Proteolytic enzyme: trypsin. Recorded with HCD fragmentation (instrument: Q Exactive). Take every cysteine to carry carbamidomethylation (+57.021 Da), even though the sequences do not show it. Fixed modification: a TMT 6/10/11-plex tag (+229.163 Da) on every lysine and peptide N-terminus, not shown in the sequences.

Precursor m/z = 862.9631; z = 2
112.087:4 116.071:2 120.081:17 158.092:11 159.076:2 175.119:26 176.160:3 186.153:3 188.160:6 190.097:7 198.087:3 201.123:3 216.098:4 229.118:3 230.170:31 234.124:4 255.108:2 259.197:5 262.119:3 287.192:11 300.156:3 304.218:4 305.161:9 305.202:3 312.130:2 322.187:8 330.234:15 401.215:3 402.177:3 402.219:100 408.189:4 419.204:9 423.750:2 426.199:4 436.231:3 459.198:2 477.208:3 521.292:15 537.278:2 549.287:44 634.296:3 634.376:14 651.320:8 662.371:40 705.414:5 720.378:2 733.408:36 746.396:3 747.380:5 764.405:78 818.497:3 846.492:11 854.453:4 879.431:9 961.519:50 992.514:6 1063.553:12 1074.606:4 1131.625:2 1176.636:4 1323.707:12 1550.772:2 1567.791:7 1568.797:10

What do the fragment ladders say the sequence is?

The uncharged mass of the precursor at m/z 862.9631 (2+) is 1723.912 Da.

We read the y series from the C-terminus, starting from water plus a proton (19.018):
y1 175.119: +156.101 = R
y2 322.187: +147.068 = F
y3 436.231: +114.044 = N
y4 537.278: +101.047 = T
y? 651.320: +114.042 = perhaps N, or G + G
y? 764.405: +113.085 = L/I
y? 879.431: +115.026 = D
y? 992.514: +113.083 = L/I
y? 1063.553: +71.039 = A
y? 1176.636: +113.083 = L/I
y? 1323.707: +147.071 = F
Interval from the last y ion to the full peptide (MH+): 401.21 = a gap (could be D + G, after taking off the terminal +229.16, in either order)

The b ions, taken from the N-terminus, build up from a proton (1.007):
b1 287.192: +286.185 = G with the terminal +229.16
b2 402.219: +115.027 = D
b3 549.287: +147.068 = F
b4 662.371: +113.084 = L/I
b5 733.408: +71.037 = A
b6 846.492: +113.084 = L/I
b7 961.519: +115.027 = D
b8 1074.606: +113.087 = L/I
b9 1131.625: +57.019 = G

b 1131.625 plus y 537.278 differs from the neutral mass plus two protons by 57.02 = G

The matched sequence, GDFLALDLGGTNFR, has a theoretical mass of 1723.910 Da. The mass differences alone cannot distinguish L from I.

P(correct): 0.99
Ion assignments:
imm(R-17): 112.09
imm(F): 120.08
y1-17: 158.09
internal GT: 159.08
y1: 175.12
internal TN-18: 198.09
internal LD-28: 201.12
internal TN: 216.10
internal LD: 229.12
cleaved tag: 230.17
internal NF-28: 234.12
a1: 259.20
internal NF: 262.12
b1: 287.19
internal ALD: 300.16
y2-17: 305.16
y2: 322.19
b2: 402.22
y3-17: 419.20
y3: 436.23
a3: 521.29
y4: 537.28
b3: 549.29
y6-17: 634.30
a4: 634.38
y6: 651.32
b4: 662.37
a5: 705.41
b5: 733.41
y7-18: 746.40
y7-17: 747.38
y7: 764.41
a6: 818.50
b6: 846.49
p-17^2: 854.45
y8: 879.43
b7: 961.52
y9: 992.51
y10: 1063.55
b8: 1074.61
b9: 1131.63
y11: 1176.64
y12: 1323.71